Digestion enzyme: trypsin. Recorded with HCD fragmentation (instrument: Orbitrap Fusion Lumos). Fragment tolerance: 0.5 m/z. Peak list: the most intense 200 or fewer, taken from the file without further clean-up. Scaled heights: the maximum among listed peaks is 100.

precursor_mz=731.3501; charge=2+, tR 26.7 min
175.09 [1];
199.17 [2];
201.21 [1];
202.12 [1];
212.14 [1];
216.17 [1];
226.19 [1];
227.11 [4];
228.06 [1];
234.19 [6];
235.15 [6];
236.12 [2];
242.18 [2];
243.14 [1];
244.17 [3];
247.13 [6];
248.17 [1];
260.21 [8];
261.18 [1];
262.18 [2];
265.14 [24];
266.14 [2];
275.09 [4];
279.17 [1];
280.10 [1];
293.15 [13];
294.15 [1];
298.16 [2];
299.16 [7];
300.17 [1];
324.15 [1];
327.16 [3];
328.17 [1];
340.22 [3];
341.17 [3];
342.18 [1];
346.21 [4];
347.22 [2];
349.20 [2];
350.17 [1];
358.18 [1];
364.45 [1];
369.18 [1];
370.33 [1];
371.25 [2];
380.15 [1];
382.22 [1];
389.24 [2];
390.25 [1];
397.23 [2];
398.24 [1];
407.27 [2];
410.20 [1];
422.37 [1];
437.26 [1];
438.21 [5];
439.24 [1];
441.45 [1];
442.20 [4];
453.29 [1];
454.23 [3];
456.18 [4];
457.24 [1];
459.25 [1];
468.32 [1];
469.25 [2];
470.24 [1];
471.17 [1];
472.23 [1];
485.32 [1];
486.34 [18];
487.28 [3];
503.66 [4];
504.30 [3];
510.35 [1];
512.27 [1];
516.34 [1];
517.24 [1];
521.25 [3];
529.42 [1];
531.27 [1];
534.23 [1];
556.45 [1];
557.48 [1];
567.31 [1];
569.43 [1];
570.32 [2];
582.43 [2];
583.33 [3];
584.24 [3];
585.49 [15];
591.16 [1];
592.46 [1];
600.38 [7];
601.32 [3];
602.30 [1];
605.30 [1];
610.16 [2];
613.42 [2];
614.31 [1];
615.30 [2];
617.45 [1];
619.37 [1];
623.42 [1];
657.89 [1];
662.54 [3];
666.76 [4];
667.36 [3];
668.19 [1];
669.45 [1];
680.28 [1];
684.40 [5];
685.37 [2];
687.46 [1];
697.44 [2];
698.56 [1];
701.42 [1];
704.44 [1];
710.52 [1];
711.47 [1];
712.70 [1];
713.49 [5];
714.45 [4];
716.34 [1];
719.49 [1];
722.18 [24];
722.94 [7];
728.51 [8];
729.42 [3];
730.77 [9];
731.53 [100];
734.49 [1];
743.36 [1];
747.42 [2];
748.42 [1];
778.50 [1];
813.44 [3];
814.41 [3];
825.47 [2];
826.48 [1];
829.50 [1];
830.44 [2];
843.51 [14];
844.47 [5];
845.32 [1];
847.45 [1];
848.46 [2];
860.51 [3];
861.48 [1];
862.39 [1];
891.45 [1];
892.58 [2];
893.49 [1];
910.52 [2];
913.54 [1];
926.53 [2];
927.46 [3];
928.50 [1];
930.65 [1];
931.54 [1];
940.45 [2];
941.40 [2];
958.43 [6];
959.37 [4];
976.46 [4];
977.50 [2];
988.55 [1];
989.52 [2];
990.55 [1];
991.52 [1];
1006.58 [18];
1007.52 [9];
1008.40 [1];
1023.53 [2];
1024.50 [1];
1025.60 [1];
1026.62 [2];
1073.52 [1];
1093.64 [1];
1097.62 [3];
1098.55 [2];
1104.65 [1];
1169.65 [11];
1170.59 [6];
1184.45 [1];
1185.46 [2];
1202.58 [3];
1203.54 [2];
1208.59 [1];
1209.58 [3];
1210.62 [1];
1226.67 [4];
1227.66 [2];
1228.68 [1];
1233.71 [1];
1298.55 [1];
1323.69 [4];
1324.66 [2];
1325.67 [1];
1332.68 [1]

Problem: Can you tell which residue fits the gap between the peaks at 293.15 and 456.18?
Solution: The distance between the peaks is 163.03, which fits the residue mass of tyrosine (Y), 163.06.

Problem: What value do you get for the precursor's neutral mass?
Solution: Multiplying (m/z − 1.00728) by 2 gives a neutral mass of 1460.686 Da.

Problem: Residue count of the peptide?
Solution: 11 residues long.

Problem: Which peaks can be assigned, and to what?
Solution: a2 = 265.14, precursor-H2O^2 = 722.18, y4 = 486.34, y8 = 1006.58, y9^2 = 585.49, y7 = 843.51, b2 = 293.15, y9 = 1169.65, y8+i = 1007.52, y2 = 260.21, y6 = 728.51, y5 = 600.38, b7-H2O = 958.43, y9+i = 1170.59, b3-H2O = 438.21, b7 = 976.46, b3 = 456.18, b2-H2O = 275.09, y4+i = 487.28, y6+i = 729.42, y5-NH3 = 583.33, b9 = 1202.58, y3-H2O = 371.25, b9+i = 1203.54, y3 = 389.24, y2-H2O = 242.18, b7+i = 977.50, y7-H2O = 825.47, y8-NH3 = 989.52, y4-H2O = 468.32, b8 = 1073.52, y8-H2O = 988.55, b5-H2O = 716.34, y10 = 1332.68, b3+i = 457.24, b10-NH3 = 1298.55, y8-NH3+i = 990.55, b3-H2O+i = 439.24, b4 = 619.37

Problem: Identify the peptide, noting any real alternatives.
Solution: EYYYDKNPELK, 99%

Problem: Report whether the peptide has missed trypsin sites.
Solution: missed=1; after K6.

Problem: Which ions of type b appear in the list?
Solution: b2, b3, b4, b7, b8 and b9.

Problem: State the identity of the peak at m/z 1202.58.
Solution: m/z 1202.58, ion b9, the first 9 residues (EYYYDKNPE), charge 1+.